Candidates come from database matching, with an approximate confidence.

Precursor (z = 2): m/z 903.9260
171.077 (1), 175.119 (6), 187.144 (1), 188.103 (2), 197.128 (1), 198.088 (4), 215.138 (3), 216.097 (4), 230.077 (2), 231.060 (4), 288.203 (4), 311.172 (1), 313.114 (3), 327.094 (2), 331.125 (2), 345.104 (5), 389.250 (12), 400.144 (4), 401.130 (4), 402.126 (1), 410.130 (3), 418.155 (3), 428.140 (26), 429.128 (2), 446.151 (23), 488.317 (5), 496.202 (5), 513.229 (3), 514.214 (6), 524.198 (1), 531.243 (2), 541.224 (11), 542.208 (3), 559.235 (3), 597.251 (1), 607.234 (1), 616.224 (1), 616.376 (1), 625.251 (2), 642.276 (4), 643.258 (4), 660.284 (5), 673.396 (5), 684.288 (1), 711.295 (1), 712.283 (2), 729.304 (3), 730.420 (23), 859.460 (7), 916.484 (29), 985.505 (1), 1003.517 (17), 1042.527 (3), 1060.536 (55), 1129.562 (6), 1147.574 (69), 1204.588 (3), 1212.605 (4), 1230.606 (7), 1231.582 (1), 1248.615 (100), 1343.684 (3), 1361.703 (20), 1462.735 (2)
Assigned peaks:
y1 +R 175.119
y2 +L 288.203
y3 +T 389.250
y4 +V 488.317
y5 +Q 616.376
y6 +G 673.396
y7 +G 730.420
y8 +E 859.460
y9 +G 916.484
y10 +S 1003.517
y11 +G 1060.536
y12 +S 1147.574
y13 +T 1248.615
y14 +L 1361.703
y15 +T 1462.735
b2 +DD 231.060
b3 +N 345.104
b4 +T 446.151
b5 +L 559.235
b6 +T 660.284
y10-H2O 985.505
y11-H2O 1042.527
y12-H2O 1129.562
y13-H2O 1230.606
y13-NH3 1231.582
y14-H2O 1343.684
b3-H2O 327.094
b4-H2O 428.140
b4-NH3 429.128
b5-H2O 541.224
b5-NH3 542.208
b6-H2O 642.276
b6-NH3 643.258
b7-H2O 729.304
a4 418.155
a5 531.243
int(TL-CO) 187.144
int(NT-CO) 188.103
int(TL-H2O) 197.128
int(NT-H2O) 198.088
int(TL) 215.138
int(NT) 216.097
int(DN) 230.077
int(DNT-H2O) 313.114
int(DNT) 331.125
Top candidate: DDNTLTSGSGEGGQVTLR (99%)
Elemental formula: C71H119N23O32
Calculated mass: 1805.8391 Da
Error: -0.9 ppm
Matched intensity: 92%
Bond coverage: 16 of 17
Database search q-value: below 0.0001
Species: Sordaria macrospora
Neutral mass: 1805.837 Da

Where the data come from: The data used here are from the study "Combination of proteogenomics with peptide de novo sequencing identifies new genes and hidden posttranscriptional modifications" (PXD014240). The analysed material came from Sordaria macrospora. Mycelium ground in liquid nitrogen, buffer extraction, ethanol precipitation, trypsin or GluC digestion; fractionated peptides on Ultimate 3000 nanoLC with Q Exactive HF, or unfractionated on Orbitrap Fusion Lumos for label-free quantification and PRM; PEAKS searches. Experimental condition: strain: R19027 (wild type); genotype: wild type; genome: PRJNA391581; material: mycelium; time: 7 days; medium: BMM liquid medium; method: trypsin digestion, pH 8. Protease used: trypsin.